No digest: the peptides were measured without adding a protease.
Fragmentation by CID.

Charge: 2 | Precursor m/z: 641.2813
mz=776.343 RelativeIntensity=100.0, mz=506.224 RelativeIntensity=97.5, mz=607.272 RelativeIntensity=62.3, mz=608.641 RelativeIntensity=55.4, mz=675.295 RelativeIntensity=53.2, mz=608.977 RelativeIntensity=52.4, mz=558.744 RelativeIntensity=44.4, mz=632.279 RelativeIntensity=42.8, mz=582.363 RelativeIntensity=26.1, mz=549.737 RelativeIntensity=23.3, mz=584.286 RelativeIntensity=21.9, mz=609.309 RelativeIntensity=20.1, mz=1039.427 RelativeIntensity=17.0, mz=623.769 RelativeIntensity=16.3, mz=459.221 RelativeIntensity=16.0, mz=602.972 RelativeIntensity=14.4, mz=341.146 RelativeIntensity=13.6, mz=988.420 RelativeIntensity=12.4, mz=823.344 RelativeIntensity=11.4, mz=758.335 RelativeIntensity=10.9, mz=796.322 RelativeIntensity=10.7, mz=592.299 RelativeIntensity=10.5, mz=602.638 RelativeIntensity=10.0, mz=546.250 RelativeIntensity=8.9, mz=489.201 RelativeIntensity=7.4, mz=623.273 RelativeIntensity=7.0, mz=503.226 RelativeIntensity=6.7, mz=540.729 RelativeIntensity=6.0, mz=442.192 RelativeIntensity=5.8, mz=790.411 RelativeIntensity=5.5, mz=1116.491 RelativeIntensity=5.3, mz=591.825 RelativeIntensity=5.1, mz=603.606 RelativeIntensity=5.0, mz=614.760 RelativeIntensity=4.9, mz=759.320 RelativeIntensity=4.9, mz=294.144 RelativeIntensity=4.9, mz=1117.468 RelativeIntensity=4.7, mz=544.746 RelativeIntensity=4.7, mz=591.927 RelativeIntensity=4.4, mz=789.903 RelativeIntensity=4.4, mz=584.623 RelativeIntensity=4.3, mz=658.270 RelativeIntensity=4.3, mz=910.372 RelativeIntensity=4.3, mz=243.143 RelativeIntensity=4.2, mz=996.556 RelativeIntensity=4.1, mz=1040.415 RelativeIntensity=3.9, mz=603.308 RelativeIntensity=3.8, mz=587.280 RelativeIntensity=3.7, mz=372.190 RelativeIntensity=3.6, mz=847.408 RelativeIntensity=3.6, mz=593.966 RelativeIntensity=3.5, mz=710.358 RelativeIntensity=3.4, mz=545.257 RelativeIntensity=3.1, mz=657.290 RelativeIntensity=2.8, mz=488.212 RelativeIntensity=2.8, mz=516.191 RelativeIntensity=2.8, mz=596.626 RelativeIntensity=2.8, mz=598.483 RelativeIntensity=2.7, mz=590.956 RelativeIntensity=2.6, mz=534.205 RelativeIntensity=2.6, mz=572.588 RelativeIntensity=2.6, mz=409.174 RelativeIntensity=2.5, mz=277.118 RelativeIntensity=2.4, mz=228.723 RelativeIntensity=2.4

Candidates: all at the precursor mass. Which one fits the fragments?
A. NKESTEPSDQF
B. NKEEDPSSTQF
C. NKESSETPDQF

Selected: C, NKESSETPDQF.

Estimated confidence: 99%
Labelled peaks: b7 776.343 | y4 506.224 | y5 607.272 | b6 675.295 | b10^2 558.744 | precursor-H2O^2 632.279 | b10-H2O^2 549.737 | y9 1039.427 | b4 459.221 | internal PDQ 341.146 | b9 988.420 | y7 823.344 | b7-H2O 758.335 | b5 546.250 | y4-NH3 489.201 | b4-NH3 442.192 | b10 1116.491 | b7-NH3 759.320 | y2 294.144 | b6-NH3 658.270 | y8 910.372 | b2 243.143 | b3 372.190 | b6-H2O 657.290 | y4-H2O 488.212 | y3 409.174 | y2-NH3 277.118